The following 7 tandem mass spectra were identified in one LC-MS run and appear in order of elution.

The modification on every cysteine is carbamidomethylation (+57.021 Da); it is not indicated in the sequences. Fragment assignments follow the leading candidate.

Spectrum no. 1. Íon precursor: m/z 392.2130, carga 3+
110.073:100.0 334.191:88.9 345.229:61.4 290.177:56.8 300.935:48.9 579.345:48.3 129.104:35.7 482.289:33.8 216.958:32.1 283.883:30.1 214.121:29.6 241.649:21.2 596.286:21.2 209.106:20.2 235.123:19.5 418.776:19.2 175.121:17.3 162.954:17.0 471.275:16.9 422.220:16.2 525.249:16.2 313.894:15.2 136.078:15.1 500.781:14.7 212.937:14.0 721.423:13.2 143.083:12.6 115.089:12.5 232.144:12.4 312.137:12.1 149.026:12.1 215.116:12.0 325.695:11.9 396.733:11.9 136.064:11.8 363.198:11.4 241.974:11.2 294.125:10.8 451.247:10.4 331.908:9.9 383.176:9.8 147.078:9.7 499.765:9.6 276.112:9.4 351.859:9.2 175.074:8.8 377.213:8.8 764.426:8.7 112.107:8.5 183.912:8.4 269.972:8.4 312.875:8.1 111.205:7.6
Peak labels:
y1 +R	175.121
y2 +G	232.144
y3 +L	345.229
y4 +H	482.289
y4++	241.649
y5 +P	579.345
y5++	290.177
y6++ +A	325.695
y7 +A	721.423
y8++ +A	396.733
y10++ +HA	500.781
y10+++	334.191
b2 +SS	175.074
b3 +H	312.137
b4 +A	383.176
b6 +AA	525.249
b7 +A	596.286
y2-NH3	215.116
b3-H2O	294.125
a2	147.078
internal-AA-CO	115.089
internal-AA	143.083
internal-HA	209.106
internal-AAA	214.121
internal-PH	235.123
imm H	110.073
Proposed peptide: SSHAAAAPHLGR
Probability correct: 99%

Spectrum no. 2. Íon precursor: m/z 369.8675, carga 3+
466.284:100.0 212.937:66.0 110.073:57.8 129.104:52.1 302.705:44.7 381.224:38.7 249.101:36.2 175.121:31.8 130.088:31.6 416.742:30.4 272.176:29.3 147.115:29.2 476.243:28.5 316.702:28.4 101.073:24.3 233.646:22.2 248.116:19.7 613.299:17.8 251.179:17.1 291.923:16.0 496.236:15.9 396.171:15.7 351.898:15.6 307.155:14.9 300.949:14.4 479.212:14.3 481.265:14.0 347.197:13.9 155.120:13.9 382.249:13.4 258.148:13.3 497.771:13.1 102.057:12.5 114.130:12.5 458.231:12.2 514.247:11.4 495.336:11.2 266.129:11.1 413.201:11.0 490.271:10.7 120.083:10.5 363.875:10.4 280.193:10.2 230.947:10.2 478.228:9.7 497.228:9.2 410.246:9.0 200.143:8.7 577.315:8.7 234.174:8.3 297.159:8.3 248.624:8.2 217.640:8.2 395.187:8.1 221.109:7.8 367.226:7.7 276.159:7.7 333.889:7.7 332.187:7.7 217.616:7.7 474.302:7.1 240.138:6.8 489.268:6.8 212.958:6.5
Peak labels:
y1 +R	175.121
y2 +P	272.176
y4 +PP	466.284
y4++	233.646
y8++	490.271
b2 +QH	266.129
b3 +F	413.201
b4 +T	514.247
y5-NH3	577.315
y8-H2O++	481.265
b2-H2O	248.116
b2-NH3	249.101
b3-H2O	395.187
b3-NH3	396.171
b4-H2O	496.236
b4-NH3	497.228
b4-H2O++	248.624
b8-H2O++	458.231
a1	101.073
imm H	110.073
imm F	120.083
Proposed peptide: QHFTQPPPR
Probability correct: 99%

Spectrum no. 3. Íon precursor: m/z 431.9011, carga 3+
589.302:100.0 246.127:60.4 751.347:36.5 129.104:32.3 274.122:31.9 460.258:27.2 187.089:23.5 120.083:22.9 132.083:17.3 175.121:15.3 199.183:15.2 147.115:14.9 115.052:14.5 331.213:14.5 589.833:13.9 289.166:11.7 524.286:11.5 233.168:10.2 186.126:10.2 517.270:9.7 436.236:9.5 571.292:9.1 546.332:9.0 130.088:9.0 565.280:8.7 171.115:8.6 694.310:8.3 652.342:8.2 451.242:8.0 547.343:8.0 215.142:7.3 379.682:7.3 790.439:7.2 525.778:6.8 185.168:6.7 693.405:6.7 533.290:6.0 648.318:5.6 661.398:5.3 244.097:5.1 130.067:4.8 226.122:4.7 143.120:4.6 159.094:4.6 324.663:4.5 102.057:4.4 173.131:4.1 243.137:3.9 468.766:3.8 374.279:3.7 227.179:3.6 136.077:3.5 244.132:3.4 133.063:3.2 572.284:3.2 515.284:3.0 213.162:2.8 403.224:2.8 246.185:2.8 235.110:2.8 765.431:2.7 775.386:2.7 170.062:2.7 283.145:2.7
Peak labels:
y1 +K	147.115
y6	661.398
y7 +E	790.439
y9++ +DQ	517.270
y1-NH3	130.088
y2-NH3++	130.067
y8-NH3++	451.242
b10-H2O++	565.280
a2	233.168
imm F	120.083
Proposed peptide: LFDQESAKVEK
Probability correct: 90%

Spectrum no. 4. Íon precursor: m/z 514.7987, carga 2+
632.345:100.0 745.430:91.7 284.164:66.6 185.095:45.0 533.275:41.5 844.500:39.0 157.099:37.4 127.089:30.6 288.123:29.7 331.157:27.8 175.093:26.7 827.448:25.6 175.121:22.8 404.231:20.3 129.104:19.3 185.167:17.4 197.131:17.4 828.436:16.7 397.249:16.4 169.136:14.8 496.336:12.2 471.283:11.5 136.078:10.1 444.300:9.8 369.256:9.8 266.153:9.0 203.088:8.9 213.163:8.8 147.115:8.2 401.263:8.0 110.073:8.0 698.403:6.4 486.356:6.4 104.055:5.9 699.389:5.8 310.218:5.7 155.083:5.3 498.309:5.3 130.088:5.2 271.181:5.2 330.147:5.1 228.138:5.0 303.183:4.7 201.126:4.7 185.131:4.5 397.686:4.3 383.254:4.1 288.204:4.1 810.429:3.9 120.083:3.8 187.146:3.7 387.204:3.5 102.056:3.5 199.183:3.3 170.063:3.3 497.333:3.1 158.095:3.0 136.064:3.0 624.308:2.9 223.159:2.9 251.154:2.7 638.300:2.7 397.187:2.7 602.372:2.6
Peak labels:
y1 +R	175.121
y3 +GA	303.183
y4 +T	404.231
y5 +E	533.275
y6 +V	632.345
y7 +I	745.430
y8 +V	844.500
y9++ +P	471.283
b2 +SP	185.095
b3 +V	284.164
b4 +I	397.249
y1-NH3	158.095
y4-NH3	387.204
b3-H2O	266.153
a2	157.099
a4	369.256
internal-PV-CO	169.136
internal-VI-CO	185.167
internal-PV	197.131
internal-VI	213.163
internal-ETG	288.123
internal-PVI	310.218
imm E	102.056
Proposed peptide: SPVIVETGAR
Probability correct: 99%

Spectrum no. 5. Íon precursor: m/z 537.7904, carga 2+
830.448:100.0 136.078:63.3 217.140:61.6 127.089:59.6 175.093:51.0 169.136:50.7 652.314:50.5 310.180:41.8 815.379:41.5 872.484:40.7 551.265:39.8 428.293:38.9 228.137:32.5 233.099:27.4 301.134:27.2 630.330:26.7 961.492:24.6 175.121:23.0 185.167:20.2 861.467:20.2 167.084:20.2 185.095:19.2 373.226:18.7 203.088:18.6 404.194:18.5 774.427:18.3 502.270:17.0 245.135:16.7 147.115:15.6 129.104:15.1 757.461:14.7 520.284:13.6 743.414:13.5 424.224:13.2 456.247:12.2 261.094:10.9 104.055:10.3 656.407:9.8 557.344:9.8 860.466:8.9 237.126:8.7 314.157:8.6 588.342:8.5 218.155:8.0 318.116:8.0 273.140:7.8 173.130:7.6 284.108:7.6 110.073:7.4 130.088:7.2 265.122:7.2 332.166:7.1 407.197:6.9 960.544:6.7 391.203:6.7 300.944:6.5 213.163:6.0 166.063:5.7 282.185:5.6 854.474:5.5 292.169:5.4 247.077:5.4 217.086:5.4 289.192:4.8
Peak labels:
y1 +R	175.121
y3 +PT	373.226
y4 +E	502.270
y5 +Q	630.330
y6 +L	743.414
y7 +S	830.448
y8 +M	961.492
b2 +IM	245.135
b3 +S	332.166
b3-H2O	314.157
a2	217.140
imm M	104.055
Proposed peptide: IMSLQEPTR
Probability correct: 99%
Probable co-eluting peptide: EMYTFNDR, charge 2, m/z 538.24; its peaks: b2 261.094, y3 404.194, y4 551.265, y5 652.314, y6 815.379

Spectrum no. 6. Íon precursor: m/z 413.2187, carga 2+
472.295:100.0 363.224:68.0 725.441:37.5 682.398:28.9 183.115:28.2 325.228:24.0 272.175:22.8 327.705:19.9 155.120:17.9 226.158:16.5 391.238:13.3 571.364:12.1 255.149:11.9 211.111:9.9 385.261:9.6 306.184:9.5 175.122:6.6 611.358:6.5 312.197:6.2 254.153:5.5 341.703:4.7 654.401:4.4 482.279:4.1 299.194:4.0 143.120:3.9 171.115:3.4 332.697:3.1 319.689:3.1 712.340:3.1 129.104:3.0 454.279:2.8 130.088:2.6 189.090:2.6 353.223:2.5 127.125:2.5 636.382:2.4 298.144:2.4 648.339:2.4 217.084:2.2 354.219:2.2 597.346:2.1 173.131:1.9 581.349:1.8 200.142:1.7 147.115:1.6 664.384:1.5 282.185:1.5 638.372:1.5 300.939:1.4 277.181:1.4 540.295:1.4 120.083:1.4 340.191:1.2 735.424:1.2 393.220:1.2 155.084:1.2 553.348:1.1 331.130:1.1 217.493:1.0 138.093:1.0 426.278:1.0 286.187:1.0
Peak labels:
y1 +K	147.115
y3 +M[+15.9949]V	393.220
y4 +F	540.295
y6 +GD	712.340
b2 +LG	171.115
y1-H2O	129.104
y1-NH3	130.088
y6-CH4SO	648.339
a2	143.120
imm F	120.083
Proposed peptide: LGDFM[+15.9949]VK
Probability correct: 90%

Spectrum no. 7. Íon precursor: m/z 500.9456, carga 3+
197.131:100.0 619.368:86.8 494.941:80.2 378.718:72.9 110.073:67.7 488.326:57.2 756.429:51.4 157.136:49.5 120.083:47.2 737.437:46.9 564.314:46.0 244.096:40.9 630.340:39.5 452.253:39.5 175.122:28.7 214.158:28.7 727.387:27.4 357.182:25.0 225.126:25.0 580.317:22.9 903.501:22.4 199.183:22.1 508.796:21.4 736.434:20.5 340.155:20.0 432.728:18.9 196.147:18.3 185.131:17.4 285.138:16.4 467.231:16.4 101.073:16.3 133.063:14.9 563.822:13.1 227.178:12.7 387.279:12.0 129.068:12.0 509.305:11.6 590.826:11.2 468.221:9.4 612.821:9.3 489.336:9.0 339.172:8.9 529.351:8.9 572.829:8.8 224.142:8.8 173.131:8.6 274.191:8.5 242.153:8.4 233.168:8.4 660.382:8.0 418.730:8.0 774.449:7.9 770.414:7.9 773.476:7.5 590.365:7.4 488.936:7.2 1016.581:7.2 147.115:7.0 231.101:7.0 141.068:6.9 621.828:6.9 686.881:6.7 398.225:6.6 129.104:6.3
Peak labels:
y1 +R	175.122
y2 +V	274.191
y3 +L	387.279
y4 +T	488.326
y5 +M	619.368
y6 +H	756.429
y6++	378.718
y7 +F	903.501
y7++	452.253
y8 +L	1016.581
y8++	508.796
y9++ +Q	572.829
y10++ +D	630.340
y11++ +L	686.881
b2 +QL	242.153
b3 +D	357.182
y9-H2O++	563.822
y9-NH3++	564.314
y10-NH3++	621.828
b2-H2O	224.142
b2-NH3	225.126
b3-H2O	339.172
b3-NH3	340.155
b4-H2O	467.231
b5-H2O	580.317
b6-H2O	727.387
b7-H2O++	432.728
a1	101.073
a2	214.158
p-H2O+++	494.941
internal-DQ	244.096
internal-FH	285.138
internal-LFH	398.225
imm H	110.073
imm F	120.083
Proposed peptide: QLDQLFHMTLVR
Probability correct: 99%

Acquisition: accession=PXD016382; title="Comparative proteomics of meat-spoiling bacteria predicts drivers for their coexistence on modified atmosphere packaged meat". Sample details: material: bacterial cells; medium: meat simulation medium; time: exponential growth phase. Enzyme used for proteolysis: trypsin. Fragment spectra were generated by HCD and measured on Q Exactive HF-X.